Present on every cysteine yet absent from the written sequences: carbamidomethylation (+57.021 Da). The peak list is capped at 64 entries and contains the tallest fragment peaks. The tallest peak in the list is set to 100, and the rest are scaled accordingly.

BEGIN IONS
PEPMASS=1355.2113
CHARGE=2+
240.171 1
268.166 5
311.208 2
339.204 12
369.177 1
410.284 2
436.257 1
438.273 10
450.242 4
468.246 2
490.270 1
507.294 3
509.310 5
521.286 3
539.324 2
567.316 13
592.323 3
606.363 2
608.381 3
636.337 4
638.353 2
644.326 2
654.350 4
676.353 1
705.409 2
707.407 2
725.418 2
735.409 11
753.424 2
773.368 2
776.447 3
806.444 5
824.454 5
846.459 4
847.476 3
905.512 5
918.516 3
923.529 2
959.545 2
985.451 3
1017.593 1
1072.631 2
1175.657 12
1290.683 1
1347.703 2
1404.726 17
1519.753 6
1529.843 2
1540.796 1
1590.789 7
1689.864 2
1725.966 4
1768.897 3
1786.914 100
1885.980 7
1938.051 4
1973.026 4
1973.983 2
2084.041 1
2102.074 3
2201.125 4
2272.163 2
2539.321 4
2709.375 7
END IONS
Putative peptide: AVPGLAVESVPVADGGDGTVAAALAAGFAR [99%]
Mass error: -2.0 ppm | Protein: Glycerate 2-kinase (garK, A0ABY3YVX4) | Residues: 28-57 | Species: Streptomyces rimosus | Neutral mass: 2708.408 Da
Peaks accounted for: 240.171 (a3+) | 268.166 (b3+) | 339.204 (int. PGLA) | 438.273 (b5+) | 450.242 (y4+) | 509.310 (b6+) | 521.286 (y5+) | 567.316 (int. PGLAVE) | 592.323 (y6+) | 608.381 (b7+) | 705.409 (y7+) | 776.447 (y8+) | 806.444 (b9-H2O+) | 824.454 (b9+) | 847.476 (y9+) | 905.512 (b10-H2O+) | 918.516 (y10+) | 923.529 (b10+) | 1017.593 (y11+) | 1175.657 (y13+) | 1290.683 (y14+) | 1347.703 (y15+) | 1404.726 (y16+) | 1519.753 (y17+) | 1590.789 (y18+) | 1689.864 (y19+) | 1768.897 (y20-H2O+) | 1786.914 (y20+) | 1885.980 (y21+) | 1973.026 (y22+) | 2084.041 (y23-H2O+) | 2102.074 (y23+) | 2201.125 (y24+) | 2272.163 (y25+) | 2539.321 (y28+)

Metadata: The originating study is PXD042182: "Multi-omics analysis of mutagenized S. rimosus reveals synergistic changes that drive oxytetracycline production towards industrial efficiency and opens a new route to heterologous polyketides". Taxonomy: Streptomyces rimosus subsp. rimosus. Conditions of this sample: material: cells. Digestion: trypsin. Acquisition was done on Q Exactive HF. Fragment m/z values are singly charged equivalents where a charge could be assigned, and as recorded otherwise.